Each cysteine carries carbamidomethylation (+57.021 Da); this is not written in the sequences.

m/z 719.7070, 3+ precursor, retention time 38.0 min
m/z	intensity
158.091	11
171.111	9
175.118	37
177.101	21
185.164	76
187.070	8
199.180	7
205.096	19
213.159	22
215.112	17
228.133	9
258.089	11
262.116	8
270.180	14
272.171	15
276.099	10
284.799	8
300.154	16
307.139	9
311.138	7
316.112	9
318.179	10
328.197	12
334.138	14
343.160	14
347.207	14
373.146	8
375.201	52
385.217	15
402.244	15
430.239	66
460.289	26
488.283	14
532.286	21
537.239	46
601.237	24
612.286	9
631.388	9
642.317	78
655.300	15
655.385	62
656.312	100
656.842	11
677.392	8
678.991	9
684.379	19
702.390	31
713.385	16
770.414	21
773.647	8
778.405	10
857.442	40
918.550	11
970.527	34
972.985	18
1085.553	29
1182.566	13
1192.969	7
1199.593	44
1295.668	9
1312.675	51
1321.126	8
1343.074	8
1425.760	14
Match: IVGFEGEILNDISKPDGTPR
Posterior probability: 99%
Competing matches: none
PTMs: none | Monoisotopic mass: 2156.1113 Da | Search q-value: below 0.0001 | Protein: GDP-L-fucose synthase (fcl, A5FN44) | Stretches of unproven order: I1-V2, F4-E7, P15-D16, G17-T18
Ions assigned: y1 (175.118), y2 (272.171), y4 (430.239), y6 (642.317), y7 (770.414), y8 (857.442), y9 (970.527), y10 (1085.553), y11 (1199.593), y12 (1312.675), y12²⁺ (656.842), y13 (1425.760), y13²⁺ (713.385), y18²⁺ (972.985), b2 (213.159), b3 (270.180), y1-NH3 (158.091), y11-NH3 (1182.566), a2 (185.164), int(GF-CO) (177.101), int(EG) (187.070), int(GF) (205.096), int(LN) (228.133), int(GEI) (300.154), int(EGE) (316.112), int(GFE) (334.138), int(LND) (343.160)

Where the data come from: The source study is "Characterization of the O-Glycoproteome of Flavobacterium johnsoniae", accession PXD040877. The specimen is from Flavobacterium johnsoniae UW101. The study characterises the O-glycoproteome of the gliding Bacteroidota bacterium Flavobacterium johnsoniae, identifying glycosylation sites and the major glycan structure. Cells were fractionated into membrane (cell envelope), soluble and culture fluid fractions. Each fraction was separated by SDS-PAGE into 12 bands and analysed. Conditions of this sample: strain: UW101; material: soluble fraction; extract: SDS-PAGE gel bands, trypsin digest. The protein sample was treated with trypsin for digestion. Data were collected on Orbitrap Fusion Lumos.